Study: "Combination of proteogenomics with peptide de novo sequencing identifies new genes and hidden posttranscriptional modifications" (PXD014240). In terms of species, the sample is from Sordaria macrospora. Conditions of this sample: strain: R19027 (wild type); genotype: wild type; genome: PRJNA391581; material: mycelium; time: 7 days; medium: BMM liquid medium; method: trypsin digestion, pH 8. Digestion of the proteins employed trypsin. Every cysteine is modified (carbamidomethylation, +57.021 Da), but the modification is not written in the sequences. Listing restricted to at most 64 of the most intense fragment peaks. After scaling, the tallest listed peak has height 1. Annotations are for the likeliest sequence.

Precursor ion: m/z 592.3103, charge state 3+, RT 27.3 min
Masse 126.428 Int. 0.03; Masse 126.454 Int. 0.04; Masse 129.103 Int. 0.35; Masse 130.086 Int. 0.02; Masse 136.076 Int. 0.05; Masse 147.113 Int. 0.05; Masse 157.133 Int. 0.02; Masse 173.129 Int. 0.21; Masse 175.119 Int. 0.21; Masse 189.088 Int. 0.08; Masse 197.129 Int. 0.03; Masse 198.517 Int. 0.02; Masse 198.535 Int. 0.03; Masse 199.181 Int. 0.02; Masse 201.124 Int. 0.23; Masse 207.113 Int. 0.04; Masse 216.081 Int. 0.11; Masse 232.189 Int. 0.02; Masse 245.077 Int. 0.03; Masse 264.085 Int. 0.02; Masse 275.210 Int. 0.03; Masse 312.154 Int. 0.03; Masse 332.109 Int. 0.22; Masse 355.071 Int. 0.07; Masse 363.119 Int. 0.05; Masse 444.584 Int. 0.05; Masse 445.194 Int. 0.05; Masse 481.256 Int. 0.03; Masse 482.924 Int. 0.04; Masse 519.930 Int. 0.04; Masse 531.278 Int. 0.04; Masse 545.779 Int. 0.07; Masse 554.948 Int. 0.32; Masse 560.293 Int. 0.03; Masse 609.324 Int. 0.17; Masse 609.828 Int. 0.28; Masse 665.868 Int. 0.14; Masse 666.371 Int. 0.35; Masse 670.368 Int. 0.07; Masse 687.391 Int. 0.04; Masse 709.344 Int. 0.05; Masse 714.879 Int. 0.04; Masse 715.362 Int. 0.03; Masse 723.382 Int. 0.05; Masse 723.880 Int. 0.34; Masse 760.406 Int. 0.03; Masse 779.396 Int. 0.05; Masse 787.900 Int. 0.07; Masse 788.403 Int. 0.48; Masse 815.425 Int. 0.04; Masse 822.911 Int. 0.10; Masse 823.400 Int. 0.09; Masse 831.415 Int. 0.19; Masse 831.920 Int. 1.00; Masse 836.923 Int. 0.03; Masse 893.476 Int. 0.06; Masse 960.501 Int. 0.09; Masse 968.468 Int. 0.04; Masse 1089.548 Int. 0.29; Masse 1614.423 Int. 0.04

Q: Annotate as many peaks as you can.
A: 175.119 [y1], 687.391 [y6], 960.501 [y8], 1089.548 [y9], 609.324 [y10++], 665.868 [y11++], 723.382 [y12++], 787.900 [y13++], 831.415 [y14++], 201.124 [b2], 445.194 [b4], 815.425 [b7], 670.368 [y6-NH3], 714.879 [y12-NH3++], 779.396 [y13-NH3++], 822.911 [y14-NH3++], 312.154 [b3-H2O], 173.129 [a2], 332.109 [int SED]

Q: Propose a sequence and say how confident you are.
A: ISEDLKELCPTGTRR, 99%

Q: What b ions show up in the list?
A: b2, b4 and b7.